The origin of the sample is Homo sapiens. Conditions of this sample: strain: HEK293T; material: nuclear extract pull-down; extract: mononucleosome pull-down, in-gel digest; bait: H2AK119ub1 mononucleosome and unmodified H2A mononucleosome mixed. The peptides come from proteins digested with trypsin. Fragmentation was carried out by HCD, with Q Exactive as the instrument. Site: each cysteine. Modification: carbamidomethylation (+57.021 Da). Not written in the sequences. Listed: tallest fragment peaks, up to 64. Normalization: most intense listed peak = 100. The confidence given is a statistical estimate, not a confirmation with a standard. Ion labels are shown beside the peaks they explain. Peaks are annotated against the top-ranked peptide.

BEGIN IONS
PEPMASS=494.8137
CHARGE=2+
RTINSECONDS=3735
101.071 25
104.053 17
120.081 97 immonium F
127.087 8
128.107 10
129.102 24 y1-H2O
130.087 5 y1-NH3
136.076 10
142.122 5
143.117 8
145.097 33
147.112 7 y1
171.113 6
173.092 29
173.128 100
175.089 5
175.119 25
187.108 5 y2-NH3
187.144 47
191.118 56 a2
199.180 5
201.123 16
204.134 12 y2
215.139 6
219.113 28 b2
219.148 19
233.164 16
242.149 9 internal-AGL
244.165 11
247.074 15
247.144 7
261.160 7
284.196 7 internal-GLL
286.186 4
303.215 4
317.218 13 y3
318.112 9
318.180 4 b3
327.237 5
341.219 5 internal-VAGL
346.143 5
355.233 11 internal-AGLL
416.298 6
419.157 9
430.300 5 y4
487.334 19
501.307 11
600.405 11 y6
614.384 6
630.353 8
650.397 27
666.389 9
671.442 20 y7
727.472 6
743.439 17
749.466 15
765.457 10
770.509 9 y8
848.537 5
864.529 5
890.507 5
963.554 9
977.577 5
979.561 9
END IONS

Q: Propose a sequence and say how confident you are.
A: AFVAGLLLGK
Chance of being right: 99%
Other possibilities: nothing close